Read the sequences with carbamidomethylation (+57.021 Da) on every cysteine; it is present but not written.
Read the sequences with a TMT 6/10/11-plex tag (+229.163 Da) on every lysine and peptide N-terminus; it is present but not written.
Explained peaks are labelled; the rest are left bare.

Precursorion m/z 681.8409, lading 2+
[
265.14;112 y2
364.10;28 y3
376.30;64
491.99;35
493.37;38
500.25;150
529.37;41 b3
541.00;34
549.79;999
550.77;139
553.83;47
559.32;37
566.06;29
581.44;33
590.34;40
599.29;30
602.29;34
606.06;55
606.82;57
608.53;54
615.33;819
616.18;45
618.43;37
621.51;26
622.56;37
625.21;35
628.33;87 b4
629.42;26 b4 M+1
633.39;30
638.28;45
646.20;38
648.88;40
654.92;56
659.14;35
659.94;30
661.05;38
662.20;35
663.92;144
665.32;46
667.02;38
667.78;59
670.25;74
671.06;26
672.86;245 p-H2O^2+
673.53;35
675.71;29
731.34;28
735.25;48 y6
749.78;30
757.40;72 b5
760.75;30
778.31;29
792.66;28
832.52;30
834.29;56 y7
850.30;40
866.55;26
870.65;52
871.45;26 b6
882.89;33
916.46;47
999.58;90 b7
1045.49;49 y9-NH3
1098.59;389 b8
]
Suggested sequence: ADIVENQVMD (confidence 0.99)
PTMs: only the fixed ones | Molecular formula: C54[13C]4H96N13[15N]O21S | Mass error: -2.0 ppm | Backbone bonds with an ion: 6 of 9 | Cleavage: one end was not made by the enzyme | Residues whose order the peaks leave open: A1-I3, M9-D10

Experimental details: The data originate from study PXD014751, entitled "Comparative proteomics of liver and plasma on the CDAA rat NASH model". Source species: Rattus norvegicus. The sample: strain: Han Wistar (RjHan:WI); time: 12 weeks on diet; diet: CDAA and CSAA animals mixed in one TMT plex. For digestion, trypsin was used. These are CID spectra acquired on Orbitrap Fusion Lumos. Fragment m/z values are accurate only to about 0.5.